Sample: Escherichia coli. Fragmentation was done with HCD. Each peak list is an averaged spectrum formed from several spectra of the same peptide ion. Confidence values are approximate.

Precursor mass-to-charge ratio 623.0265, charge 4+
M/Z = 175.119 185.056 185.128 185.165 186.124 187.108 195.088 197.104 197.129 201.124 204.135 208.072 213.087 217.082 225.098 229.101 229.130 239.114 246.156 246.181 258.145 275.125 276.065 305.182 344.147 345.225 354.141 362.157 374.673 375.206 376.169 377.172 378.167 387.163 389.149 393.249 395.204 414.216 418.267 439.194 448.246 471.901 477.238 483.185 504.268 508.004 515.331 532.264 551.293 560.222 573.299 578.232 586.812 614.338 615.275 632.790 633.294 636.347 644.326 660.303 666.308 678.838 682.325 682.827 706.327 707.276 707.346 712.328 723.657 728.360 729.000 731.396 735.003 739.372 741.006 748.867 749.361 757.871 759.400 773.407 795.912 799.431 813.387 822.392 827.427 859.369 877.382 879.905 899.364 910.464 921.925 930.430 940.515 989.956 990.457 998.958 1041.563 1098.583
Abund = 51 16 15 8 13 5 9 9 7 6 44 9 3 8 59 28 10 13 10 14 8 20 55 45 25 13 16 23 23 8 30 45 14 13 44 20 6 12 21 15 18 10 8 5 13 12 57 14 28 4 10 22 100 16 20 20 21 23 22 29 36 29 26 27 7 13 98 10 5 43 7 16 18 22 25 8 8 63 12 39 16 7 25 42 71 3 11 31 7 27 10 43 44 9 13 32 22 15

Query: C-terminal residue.
That is arginine (R).

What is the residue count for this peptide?
22 residues long.

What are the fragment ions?
| m/z | ion |
|---|---|
| 175.119 | y1 |
| 246.156 | y2 |
| 345.225 | y3 |
| 515.331 | y5 |
| 759.400 | y7 |
| 551.293 | y9++ |
| 586.812 | y10++ |
| 644.326 | y11++ |
| 258.145 | b3 |
| 395.204 | b4 |
| 532.264 | b5 |
| 374.673 | b7++ |
| 877.382 | b8 |
| 439.194 | b8++ |
| 229.130 | y2-NH3 |
| 678.838 | y12-H3PO4++ |
| 707.346 | y13-H3PO4++ |
| 757.871 | y14-H3PO4++ |
| 822.392 | y15-H3PO4++ |
| 879.905 | y16-H3PO4++ |
| 930.430 | y17-H3PO4++ |
| 998.958 | y18-H3PO4++ |
| 859.369 | b8-H2O |
| 504.268 | a5 |
| 344.147 | internal-SHH-H2O |
| 354.141 | internal-HTD |
| 362.157 | internal-SHH |
| 376.169 | internal-HHT |
| 483.185 | internal-HTDE |

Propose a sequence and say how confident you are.
GISHHTDETGS[Phospho]DAWREDGLVAR, fairly high, 95%

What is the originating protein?
Delta-aminolevulinic acid dehydratase (hemB, P0ACB2), residues 80 to 101.